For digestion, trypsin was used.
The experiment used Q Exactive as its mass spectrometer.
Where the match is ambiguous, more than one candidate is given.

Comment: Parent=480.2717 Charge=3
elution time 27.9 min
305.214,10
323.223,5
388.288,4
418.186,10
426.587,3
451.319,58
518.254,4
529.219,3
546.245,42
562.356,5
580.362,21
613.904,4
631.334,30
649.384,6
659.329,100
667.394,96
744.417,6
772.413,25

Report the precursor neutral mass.
Multiplying (m/z − 1.00728) by 3 gives a neutral mass of 1437.793 Da.

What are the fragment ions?
451.319 (y1+ +K[TMTpro]); 580.362 (y2+ +E); 667.394 (y3+ +S); 418.186 (b3+ +C[Carbamidomethyl]TR); 546.245 (b4+ +Q); 659.329 (b5+ +I); 772.413 (b6+ +I); 562.356 (y2-H2O+); 649.384 (y3-H2O+); 529.219 (b4-NH3+); 631.334 (a5+); 744.417 (a6+); 305.214 (intact tag)

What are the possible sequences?
C[Carbamidomethyl]TRQIISEK[TMTpro], 99%